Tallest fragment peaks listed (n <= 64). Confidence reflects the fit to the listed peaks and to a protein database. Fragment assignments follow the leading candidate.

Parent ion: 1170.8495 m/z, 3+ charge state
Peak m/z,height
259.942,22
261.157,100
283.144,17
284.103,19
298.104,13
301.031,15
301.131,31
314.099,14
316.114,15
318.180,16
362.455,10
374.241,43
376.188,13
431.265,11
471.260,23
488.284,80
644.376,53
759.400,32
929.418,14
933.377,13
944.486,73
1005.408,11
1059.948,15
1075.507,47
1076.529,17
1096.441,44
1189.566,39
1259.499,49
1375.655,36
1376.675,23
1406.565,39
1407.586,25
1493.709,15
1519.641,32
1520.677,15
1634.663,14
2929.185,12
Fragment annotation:
y3: 261.16
internal-EEG-H2O: 298.10
internal-WN: 301.13
internal-EEG: 316.11
y4: 374.24
internal-FID: 376.19
y5-NH3: 471.26
y5: 488.28
y7: 644.38
y8: 759.40
b8: 933.38
y10: 944.49
b18-NH3++: 1059.95
y11: 1075.51
b9: 1096.44
y12: 1189.57
b10: 1259.50
y13: 1375.66
b11: 1406.57
b12: 1519.64
b13: 1634.66
Best candidate: YDQTSH[Carbamidomethyl]SGYYFIDSEEGVWNMGQDGVNLGGK
Estimated confidence: 45%
Alternative assignments: YD[Carbamidomethyl]QTSHSGYYFIDSEEGVWNMGQDGVNLGGK, 15%
Too few site-determining ions to place the modification firmly.

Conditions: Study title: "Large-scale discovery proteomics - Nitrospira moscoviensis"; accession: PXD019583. Sample species: Nitrospira moscoviensis. The sample: strain: M-1; genome: NZ_CP011801.1; material: cells; medium: NOB mineral salts medium with nitrite; setting: membrane bioreactor, steady state; extract: membrane protein fraction (DDM solubilised). Enzymatic digestion was performed using trypsin. Data were collected on Q Exactive.